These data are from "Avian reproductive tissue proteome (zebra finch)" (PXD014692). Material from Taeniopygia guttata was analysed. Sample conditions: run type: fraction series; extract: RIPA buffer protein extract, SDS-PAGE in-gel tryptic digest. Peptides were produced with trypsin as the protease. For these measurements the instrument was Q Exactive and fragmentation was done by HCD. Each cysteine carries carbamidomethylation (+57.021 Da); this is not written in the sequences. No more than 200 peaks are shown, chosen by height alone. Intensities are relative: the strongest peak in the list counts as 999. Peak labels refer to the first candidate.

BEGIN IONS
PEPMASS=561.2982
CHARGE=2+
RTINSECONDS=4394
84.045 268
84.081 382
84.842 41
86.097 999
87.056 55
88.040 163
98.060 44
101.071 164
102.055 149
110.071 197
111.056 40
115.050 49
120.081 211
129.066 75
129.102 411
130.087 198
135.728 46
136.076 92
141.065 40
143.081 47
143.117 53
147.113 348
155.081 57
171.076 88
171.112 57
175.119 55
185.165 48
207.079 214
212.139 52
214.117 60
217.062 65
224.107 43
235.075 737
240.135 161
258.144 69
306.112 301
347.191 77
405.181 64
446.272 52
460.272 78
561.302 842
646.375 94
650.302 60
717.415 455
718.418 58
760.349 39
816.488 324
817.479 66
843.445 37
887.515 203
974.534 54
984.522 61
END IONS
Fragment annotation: {"147.11": "y1 +K", "347.19": "y3 +AE", "460.27": "y4 +L", "646.38": "y6 +SV", "717.42": "y7 +A", "816.49": "y8 +V", "887.52": "y9 +A", "974.53": "y10 +S", "235.08": "b2 +M[Oxidation]S", "306.11": "b3 +A", "405.18": "b4 +V", "129.10": "y1-H2O", "130.09": "y1-NH3", "258.14": "y2-H2O", "171.08": "b2-CH4SO", "217.06": "b2-H2O", "207.08": "a2", "143.12": "internal AV-CO", "171.11": "internal AV", "84.05": "immonium E-H2O", "84.08": "immonium K-NH3", "86.10": "immonium L/I", "102.06": "immonium E", "718.42": "y7 iso1"}
First choice: M[Oxidation]SAVASVLAEK
ID confidence: 99%
Alternative assignments: nothing close
Modifications: oxidation on M1
Calculated monoisotopic mass: 1120.5798 Da
Share of listed intensity explained: 67%
Bonds covered: 8 of 10
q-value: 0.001
Species: Taeniopygia guttata
Measured neutral mass: 1120.582 Da
Peptide ends: one end was not made by the enzyme
Residues whose order the peaks leave open: S6-V7, A9-E10